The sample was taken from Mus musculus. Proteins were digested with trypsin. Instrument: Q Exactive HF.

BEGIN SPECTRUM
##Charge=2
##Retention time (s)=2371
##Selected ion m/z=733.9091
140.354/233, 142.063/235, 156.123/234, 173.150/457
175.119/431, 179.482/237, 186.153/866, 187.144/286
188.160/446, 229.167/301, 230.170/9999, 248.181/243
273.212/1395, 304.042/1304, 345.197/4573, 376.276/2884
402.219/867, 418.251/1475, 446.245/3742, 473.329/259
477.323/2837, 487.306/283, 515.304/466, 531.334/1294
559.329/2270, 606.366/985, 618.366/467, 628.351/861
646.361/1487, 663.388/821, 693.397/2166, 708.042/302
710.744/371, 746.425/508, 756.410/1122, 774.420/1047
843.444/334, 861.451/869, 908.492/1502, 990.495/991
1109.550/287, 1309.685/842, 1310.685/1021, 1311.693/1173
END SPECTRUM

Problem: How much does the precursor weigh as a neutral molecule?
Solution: 1465.804 Da, where the mass equals 2 times (m/z − 1.00728).

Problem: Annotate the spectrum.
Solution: 230.170 is whole tag | 345.197 is b_1 | 376.276 is y_1 | 418.251 is a_2 | 446.245 is b_2 | 477.323 is y_2 | 531.334 is a_3 | 559.329 is b_3 | 606.366 is y_3 | 618.366 is a_4 | 628.351 is b_4-H2O | 646.361 is b_4 | 693.397 is y_4 | 746.425 is a_5 | 756.410 is b_5-H2O | 774.420 is b_5 | 843.444 is b_6-H2O | 861.451 is b_6 | 908.492 is y_6 | 990.495 is b_7

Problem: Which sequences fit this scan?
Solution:
1) [TMT6plex]-DTLSQSETK[TMT6plex] - 0.99

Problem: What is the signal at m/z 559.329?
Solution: The m/z 559.329 peak is b_3, meaning the first 3 residues (DTL), charge 1+.

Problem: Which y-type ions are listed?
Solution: y1, y2, y3, y4 and y6.

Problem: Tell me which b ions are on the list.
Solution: b1, b2, b3, b4, b5, b6 and b7.

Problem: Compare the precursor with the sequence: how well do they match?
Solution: Using the theoretical m/z of 733.9088, one obtains an error of +0.5 ppm.